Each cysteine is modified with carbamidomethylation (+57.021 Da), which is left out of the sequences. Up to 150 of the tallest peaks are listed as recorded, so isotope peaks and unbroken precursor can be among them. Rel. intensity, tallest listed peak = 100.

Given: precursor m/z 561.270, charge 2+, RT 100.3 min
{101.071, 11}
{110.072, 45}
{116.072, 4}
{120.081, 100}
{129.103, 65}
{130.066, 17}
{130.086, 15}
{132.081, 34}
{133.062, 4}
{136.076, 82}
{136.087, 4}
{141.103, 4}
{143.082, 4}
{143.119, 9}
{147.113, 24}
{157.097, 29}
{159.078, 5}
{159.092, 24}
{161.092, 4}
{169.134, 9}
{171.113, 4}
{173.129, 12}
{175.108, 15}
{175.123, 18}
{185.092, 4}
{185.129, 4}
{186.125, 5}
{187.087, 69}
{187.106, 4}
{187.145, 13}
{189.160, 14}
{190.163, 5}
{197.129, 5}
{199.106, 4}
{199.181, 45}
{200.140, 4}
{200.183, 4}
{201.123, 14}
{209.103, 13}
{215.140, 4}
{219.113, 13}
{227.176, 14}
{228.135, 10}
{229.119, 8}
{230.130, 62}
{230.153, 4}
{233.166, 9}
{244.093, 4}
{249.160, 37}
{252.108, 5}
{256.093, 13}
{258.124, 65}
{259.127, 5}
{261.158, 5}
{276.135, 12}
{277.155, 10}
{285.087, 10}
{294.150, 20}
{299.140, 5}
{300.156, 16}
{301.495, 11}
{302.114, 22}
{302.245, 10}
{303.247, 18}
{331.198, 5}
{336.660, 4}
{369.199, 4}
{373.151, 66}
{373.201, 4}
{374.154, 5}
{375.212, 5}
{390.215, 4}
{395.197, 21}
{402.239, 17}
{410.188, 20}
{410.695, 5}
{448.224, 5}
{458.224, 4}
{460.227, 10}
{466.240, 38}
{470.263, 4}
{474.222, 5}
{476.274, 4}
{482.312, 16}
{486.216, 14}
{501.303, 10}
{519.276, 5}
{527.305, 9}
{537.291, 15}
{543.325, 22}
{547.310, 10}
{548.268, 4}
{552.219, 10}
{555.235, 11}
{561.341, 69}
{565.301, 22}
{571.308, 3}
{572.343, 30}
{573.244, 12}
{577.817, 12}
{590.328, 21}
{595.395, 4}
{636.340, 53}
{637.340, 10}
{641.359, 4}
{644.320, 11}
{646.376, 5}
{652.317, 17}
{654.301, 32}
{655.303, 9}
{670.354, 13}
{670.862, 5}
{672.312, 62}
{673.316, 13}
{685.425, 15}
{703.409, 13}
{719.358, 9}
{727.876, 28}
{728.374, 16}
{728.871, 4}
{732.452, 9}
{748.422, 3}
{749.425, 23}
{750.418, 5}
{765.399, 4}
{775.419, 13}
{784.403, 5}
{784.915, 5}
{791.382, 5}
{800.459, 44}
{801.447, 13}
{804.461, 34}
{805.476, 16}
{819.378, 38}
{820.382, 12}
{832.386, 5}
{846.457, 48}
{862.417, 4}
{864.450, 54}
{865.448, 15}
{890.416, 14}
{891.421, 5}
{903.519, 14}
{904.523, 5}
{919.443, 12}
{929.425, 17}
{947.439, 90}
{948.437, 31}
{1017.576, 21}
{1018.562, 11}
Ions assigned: 175.108 [y2], 636.340 [y7], 209.103 [b2], 486.216 [b5], 573.244 [b6], 672.312 [b7], 336.660 [b7^2], 819.378 [b8], 410.188 [b8^2], 890.416 [b9], 947.439 [b10], 474.222 [b10^2], 157.097 [y2-18], 555.235 [b6-18], 654.301 [b7-18], 929.425 [b10-18], 791.382 [a8], 862.417 [a9], 919.443 [a10], 228.135 [int AGV], 252.108 [int HGG], 276.135 [int FAG], 110.072 [imm. H], 120.081 [imm. F], 136.076 [imm. Y], 637.340 [y7 13C], 655.303 [b7-18 13C], 673.316 [b7 13C], 820.382 [b8 13C], 891.421 [b9 13C], 948.437 [b10 13C]
Best match: AHGGYSVFAGVG
Confidence: 0.99
Elemental formula: C51H72N14O15
Matched intensity: 31%
Backbone bonds with an ion: 7 of 11
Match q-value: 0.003
Peptide ends: one end was not made by the enzyme
Residues whose order the peaks leave open: A1-H2, G3-Y5, V11-G12

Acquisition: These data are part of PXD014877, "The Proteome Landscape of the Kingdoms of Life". Automated in-StageTip (PreOmics iST) lysis, reduction and alkylation at 95 °C, trypsin/LysC digestion; eukaryotic peptides fractionated into 8 high-pH reversed-phase fractions; nanoLC on uPAC micropillar columns, label-free DDA on Q Exactive HF-X. Sample conditions: organism: Gallus gallus; fraction: high-pH fraction 7. The peptides come from proteins digested with trypsin. MS/MS fragmentation: HCD.